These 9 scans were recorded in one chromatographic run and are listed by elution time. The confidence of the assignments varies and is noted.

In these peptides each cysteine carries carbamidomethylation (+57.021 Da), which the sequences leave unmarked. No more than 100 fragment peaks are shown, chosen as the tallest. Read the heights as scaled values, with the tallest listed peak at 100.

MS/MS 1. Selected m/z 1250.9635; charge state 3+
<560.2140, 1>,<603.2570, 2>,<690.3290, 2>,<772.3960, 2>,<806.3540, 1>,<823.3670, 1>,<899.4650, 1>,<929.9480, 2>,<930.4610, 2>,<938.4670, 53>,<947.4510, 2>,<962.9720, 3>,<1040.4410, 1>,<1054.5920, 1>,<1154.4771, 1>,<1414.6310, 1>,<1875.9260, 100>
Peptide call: IM(ox)DGVSGFDTRLPAVFNFHSARNNVTGNVVAGSER
Confidence: 0.35
Alternative assignments: other 0.65
Precursor neutral mass: 3749.869 Da
Annotation: 772.3960 -> y15++, 823.3670 -> b8, 1875.9260 -> precursor++

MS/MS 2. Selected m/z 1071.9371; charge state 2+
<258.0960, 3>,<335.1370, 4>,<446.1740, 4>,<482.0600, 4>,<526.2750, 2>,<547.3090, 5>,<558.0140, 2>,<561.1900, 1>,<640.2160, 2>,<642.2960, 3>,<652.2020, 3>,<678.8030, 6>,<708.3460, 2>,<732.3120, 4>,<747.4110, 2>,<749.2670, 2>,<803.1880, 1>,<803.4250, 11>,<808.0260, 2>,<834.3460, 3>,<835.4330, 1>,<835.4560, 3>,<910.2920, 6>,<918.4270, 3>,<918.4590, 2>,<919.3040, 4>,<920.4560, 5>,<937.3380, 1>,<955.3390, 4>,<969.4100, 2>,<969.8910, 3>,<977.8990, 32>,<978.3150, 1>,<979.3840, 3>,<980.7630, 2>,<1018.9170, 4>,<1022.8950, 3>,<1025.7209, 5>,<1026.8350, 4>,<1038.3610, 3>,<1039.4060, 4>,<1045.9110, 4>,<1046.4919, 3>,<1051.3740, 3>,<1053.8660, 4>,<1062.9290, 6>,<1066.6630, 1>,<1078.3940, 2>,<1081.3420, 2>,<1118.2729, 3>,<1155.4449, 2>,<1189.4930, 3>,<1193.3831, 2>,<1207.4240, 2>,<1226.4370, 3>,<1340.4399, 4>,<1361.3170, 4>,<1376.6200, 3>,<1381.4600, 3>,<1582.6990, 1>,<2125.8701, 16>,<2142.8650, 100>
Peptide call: TSPCDNFDCQN(deam)GAQCIVR
Confidence: 0.75
Alternative assignments: other 0.25
Precursor neutral mass: 2141.860 Da
Annotation: 547.3090 -> y4, 803.4250 -> y7, 918.4590 -> y8, 1046.4919 -> y9, 1582.6990 -> y13, 977.8990 -> y16++, 446.1740 -> b4, 561.1900 -> b5, 937.3380 -> b8, 1340.4399 -> b11, 1189.4930 -> y10-NH3, 1207.4240 -> b10-H2O, 1062.9290 -> precursor-H2O++, 2142.8650 -> precursor

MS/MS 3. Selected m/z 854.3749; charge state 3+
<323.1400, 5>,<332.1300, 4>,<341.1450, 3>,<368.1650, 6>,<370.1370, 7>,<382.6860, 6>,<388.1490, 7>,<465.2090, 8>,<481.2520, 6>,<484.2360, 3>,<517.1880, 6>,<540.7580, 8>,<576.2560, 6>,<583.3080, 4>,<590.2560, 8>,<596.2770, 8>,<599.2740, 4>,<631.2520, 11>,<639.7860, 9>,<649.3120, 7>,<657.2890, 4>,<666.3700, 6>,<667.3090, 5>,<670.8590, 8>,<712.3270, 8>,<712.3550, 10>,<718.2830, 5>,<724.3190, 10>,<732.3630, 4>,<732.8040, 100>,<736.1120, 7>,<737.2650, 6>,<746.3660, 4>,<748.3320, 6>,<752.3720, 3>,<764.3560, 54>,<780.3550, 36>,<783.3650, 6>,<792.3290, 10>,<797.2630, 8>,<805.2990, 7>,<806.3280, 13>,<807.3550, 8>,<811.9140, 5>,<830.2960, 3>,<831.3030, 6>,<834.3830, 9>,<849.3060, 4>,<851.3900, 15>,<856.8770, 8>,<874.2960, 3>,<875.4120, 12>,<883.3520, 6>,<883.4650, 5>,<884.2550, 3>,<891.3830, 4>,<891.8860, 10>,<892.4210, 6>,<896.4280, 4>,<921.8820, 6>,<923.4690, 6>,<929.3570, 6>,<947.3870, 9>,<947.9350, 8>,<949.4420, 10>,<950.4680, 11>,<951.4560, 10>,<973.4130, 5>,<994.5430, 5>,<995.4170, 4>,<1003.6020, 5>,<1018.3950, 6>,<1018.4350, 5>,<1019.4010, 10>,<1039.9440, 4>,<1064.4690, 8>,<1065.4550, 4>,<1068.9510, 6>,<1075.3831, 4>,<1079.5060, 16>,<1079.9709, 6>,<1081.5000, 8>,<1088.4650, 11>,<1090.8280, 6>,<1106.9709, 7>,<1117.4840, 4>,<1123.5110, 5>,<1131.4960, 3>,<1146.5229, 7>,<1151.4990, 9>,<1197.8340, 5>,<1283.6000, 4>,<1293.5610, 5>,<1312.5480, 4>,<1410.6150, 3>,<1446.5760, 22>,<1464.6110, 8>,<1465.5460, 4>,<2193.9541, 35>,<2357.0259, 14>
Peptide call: GFYPSDISVEWESN(deam)GQPENNYK
Confidence: 0.99
PTMs: deamidation on N14
Molecular formula: C114H157N27O41
Error: -0.1 ppm
Share of listed intensity explained: 28%
Precursor neutral mass: 2560.103 Da
Annotation: 667.3090 -> y5, 764.3560 -> y6, 382.6860 -> y6++, 892.4210 -> y7, 949.4420 -> y8, 1064.4690 -> y9, 1151.4990 -> y10, 576.2560 -> y10++, 891.3830 -> y15++, 947.9350 -> y16++, 2193.9541 -> y19, 2357.0259 -> y20, 368.1650 -> b3, 465.2090 -> b4, 780.3550 -> b7, 1410.6150 -> b12, 1039.9440 -> y18-H2O++, 1088.4650 -> y19-H2O++, 341.1450 -> internal-PEN, 388.1490 -> internal-SN(deam)GQ

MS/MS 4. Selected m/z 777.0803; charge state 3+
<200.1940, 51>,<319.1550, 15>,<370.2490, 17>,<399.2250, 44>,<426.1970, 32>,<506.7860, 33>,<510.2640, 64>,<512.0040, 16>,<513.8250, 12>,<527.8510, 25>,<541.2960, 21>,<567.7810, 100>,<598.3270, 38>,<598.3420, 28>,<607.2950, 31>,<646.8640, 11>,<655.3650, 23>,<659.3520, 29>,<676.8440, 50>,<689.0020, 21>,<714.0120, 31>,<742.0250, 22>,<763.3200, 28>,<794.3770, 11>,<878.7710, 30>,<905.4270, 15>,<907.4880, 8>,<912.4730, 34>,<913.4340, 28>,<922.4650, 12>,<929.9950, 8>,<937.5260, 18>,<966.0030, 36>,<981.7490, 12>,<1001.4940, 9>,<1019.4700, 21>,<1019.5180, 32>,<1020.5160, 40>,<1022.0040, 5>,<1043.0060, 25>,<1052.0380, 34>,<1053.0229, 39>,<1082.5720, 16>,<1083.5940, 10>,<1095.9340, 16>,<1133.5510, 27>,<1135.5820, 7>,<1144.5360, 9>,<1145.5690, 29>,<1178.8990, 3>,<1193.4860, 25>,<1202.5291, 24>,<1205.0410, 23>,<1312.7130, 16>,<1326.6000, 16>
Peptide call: LIGDAAKN(deam)QVALNPQNTVFDAK isolated at M+1
Confidence: 0.70
Alternative assignments: other 0.30
Precursor neutral mass: 2328.219 Da (M+1 peak)
Annotation: 922.4650 -> y8, 1019.5180 -> y9, 510.2640 -> y9++, 1133.5510 -> y10, 659.3520 -> y12++, 929.9950 -> y17++, 399.2250 -> b4, 541.2960 -> b6, 912.4730 -> b9, 1082.5720 -> b11, 598.3420 -> b12++, 655.3650 -> b13++, 905.4270 -> y8-NH3, 1001.4940 -> y9-H2O, 1043.0060 -> y20-NH3++, 1020.5160 -> y9 13C

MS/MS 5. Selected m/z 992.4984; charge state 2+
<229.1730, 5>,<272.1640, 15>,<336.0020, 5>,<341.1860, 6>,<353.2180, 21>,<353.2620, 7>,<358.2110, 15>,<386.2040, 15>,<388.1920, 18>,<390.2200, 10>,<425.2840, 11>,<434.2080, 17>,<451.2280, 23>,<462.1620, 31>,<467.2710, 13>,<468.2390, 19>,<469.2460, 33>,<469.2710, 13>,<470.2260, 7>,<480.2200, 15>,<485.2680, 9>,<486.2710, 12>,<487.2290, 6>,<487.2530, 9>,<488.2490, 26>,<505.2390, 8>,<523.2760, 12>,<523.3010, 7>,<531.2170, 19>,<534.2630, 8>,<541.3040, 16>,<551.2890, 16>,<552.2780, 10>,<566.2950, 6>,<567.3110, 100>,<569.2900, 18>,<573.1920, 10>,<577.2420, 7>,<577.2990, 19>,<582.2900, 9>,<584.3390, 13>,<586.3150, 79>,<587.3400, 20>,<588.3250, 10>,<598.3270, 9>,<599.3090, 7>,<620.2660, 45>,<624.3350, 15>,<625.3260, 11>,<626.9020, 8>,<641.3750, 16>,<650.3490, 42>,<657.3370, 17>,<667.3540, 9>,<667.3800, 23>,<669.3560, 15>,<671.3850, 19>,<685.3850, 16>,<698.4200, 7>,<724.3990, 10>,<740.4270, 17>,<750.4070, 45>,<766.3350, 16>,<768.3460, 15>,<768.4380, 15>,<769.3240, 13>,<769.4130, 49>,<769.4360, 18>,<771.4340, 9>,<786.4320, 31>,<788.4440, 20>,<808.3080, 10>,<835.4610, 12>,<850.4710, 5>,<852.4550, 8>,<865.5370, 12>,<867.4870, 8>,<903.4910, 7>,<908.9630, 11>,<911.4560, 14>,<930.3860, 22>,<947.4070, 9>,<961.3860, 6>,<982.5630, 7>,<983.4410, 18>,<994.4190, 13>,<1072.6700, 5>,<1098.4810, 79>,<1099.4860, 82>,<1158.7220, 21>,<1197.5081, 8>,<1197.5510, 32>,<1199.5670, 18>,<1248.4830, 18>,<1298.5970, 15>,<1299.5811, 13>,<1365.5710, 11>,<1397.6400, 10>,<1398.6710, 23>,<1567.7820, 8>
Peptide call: TVTNAVVTVPAYFN(deam)DSQR isolated at M+1
Confidence: 0.35
Alternative assignments: other 0.65
Precursor neutral mass: 1982.982 Da (M+1 peak)
Annotation: 505.2390 -> y4, 620.2660 -> y5, 930.3860 -> y7, 1098.4810 -> y9, 1197.5510 -> y10, 1298.5970 -> y11, 1567.7820 -> y14, 487.2530 -> b5, 586.3150 -> b6, 685.3850 -> b7, 786.4320 -> b8, 982.5630 -> b10, 487.2290 -> y4-H2O, 983.4410 -> y8-H2O, 469.2460 -> b5-H2O, 470.2260 -> b5-NH3, 569.2900 -> b6-NH3, 667.3800 -> b7-H2O, 768.4380 -> b8-H2O, 769.4130 -> b8-NH3, 867.4870 -> b9-H2O, 386.2040 -> internal-VTNA, 769.4360 -> b8-H2O 13C, 1099.4860 -> y9 13C

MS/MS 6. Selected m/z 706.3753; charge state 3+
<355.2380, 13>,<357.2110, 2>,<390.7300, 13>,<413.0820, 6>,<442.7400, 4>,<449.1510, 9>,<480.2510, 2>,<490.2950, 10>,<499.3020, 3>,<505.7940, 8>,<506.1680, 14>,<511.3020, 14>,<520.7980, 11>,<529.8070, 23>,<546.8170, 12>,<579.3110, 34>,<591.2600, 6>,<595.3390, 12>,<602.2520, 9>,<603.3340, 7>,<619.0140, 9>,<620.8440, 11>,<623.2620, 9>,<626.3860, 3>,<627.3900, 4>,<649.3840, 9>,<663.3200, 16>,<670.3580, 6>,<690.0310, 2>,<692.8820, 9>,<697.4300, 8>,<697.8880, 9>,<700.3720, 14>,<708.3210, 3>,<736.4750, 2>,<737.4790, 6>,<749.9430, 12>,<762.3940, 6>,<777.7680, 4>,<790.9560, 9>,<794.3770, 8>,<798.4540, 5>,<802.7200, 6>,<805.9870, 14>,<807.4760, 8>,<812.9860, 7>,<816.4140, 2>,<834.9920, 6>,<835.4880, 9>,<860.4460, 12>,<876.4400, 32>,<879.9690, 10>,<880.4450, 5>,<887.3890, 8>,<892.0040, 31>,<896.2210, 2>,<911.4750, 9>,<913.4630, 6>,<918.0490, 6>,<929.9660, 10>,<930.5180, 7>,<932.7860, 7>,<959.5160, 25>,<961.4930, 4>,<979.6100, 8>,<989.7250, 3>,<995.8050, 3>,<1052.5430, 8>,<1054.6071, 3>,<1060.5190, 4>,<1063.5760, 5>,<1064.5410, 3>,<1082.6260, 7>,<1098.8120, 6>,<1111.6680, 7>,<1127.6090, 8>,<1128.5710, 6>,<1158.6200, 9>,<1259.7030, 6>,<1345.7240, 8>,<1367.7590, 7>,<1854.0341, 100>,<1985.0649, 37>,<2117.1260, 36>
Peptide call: MMAN(deam)GILKVPAINVNDSVTK isolated at M+1
Confidence: 0.45
Alternative assignments: other 0.55
Precursor neutral mass: 2116.104 Da (M+1 peak)
Annotation: 663.3200 -> y6, 762.3940 -> y7, 876.4400 -> y8, 579.3110 -> y11++, 692.8820 -> y13++, 805.9870 -> y15++, 892.0040 -> y17++, 1854.0341 -> y18, 1985.0649 -> y19, 449.1510 -> b4, 506.1680 -> b5, 860.4460 -> b8, 959.5160 -> b9, 480.2510 -> b9++, 1127.6090 -> b11, 620.8440 -> b12++, 1367.7590 -> y13-NH3, 700.3720 -> precursor-NH3+++

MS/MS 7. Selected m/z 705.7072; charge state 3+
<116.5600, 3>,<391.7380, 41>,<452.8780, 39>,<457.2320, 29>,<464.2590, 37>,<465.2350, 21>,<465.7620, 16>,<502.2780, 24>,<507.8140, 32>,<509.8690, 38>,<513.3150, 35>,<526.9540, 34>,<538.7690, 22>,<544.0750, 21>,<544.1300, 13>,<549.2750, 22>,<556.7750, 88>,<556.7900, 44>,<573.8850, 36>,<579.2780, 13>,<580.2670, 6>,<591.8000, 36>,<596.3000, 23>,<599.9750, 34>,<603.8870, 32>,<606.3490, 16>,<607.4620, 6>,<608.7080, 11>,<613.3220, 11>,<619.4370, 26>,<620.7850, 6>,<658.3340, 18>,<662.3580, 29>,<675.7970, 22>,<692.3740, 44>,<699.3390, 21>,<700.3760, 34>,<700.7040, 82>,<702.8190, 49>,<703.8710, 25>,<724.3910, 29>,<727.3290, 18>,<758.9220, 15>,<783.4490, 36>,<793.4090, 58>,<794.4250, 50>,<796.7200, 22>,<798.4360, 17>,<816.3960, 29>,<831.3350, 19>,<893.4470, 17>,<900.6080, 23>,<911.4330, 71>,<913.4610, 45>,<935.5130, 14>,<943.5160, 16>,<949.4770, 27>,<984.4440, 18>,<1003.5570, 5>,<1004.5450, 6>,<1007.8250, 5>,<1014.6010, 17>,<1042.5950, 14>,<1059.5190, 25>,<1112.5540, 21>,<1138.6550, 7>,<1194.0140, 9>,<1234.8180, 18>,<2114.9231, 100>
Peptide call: AENGKLVIN(deam)GN(deam)PITIFQER
Confidence: 0.35
Alternative assignments: AEN(deam)GKLVIN(deam)GNPITIFQER 0.30; AEN(deam)GKLVINGN(deam)PITIFQER 0.05; other 0.30
These differ only in where the modification sits.
Precursor neutral mass: 2114.100 Da
Annotation (first sequence): 579.2780 -> y4, 692.3740 -> y5, 793.4090 -> y6, 1003.5570 -> y8, 502.2780 -> y8++, 613.3220 -> b6, 1112.5540 -> b11, 556.7900 -> b11++, 596.3000 -> b6-NH3, 703.8710 -> b14-NH3++

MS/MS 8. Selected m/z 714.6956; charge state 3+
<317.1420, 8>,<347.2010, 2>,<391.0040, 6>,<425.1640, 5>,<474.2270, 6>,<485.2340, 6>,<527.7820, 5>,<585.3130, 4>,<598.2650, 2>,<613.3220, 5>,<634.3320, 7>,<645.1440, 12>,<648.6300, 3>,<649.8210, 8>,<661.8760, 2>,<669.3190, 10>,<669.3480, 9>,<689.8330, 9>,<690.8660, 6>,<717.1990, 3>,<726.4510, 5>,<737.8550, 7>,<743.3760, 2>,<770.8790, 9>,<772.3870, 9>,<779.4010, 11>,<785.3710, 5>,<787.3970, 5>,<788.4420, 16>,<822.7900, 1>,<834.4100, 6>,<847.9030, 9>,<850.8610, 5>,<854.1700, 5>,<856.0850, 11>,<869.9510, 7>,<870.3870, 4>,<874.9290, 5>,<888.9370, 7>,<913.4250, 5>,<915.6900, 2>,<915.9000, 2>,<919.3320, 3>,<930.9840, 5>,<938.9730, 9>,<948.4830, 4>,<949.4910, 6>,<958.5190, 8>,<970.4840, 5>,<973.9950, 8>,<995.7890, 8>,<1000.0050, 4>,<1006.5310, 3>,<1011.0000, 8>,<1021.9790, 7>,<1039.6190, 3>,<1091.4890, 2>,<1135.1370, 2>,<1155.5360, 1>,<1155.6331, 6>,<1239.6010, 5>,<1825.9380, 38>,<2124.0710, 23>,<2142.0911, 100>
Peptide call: SGTASVVCLLNNFYP(ox)REAK
Confidence: 0.35
Alternative assignments: other 0.65
Precursor neutral mass: 2141.065 Da
Annotation: 779.4010 -> y6, 634.3320 -> y10++, 690.8660 -> y11++, 770.8790 -> y12++, 869.9510 -> y14++, 1825.9380 -> y15, 317.1420 -> b4, 485.2340 -> b6-H2O, 970.4840 -> b10-H2O

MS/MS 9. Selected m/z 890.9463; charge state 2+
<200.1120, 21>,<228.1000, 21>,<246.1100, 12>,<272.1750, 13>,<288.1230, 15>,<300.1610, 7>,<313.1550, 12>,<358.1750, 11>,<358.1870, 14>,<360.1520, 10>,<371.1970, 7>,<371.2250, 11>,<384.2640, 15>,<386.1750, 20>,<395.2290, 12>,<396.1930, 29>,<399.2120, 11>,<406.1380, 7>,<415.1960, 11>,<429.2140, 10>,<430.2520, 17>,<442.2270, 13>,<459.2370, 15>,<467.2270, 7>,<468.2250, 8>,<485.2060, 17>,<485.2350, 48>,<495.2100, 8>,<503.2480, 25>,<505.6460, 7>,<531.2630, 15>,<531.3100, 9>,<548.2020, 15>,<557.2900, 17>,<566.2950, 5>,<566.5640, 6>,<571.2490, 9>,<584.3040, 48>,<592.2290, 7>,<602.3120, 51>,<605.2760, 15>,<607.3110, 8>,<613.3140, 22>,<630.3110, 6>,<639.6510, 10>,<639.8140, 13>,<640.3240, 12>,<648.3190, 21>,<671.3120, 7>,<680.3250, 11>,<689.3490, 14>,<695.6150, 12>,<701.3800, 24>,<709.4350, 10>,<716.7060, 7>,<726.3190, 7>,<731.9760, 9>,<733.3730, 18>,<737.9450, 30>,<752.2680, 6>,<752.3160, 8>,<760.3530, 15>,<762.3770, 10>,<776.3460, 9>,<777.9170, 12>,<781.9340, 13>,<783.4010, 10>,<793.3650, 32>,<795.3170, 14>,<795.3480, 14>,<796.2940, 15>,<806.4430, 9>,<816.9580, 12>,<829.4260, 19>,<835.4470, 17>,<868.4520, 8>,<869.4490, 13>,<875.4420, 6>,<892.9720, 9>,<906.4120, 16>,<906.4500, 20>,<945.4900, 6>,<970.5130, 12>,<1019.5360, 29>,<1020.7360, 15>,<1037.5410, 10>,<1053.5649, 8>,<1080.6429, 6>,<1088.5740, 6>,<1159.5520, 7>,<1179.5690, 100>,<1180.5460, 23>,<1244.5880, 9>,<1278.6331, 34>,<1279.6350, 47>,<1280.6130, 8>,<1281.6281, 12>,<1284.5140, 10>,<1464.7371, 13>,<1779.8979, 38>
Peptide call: SGTASVVCLLN(-nh3)NFYPR
Confidence: 0.35
Alternative assignments: SGTASVVCLLNN(-nh3)FYPR 0.35; other 0.30
These differ only in where the modification sits.
Precursor neutral mass: 1779.878 Da
Annotation (first sequence): 272.1750 -> y2, 793.3650 -> y6, 906.4500 -> y7, 1019.5360 -> y8, 1179.5690 -> y9, 1278.6331 -> y10, 639.8140 -> y10++, 689.3490 -> y11++, 1464.7371 -> y12, 246.1100 -> b3, 503.2480 -> b6, 602.3120 -> b7, 875.4420 -> b9, 776.3460 -> y6-NH3, 228.1000 -> b3-H2O, 485.2350 -> b6-H2O, 584.3040 -> b7-H2O, 970.5130 -> b10-H2O, 1279.6350 -> y10 13C

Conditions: The peptides result from digestion with trypsin. The mass spectrometer was Q Exactive.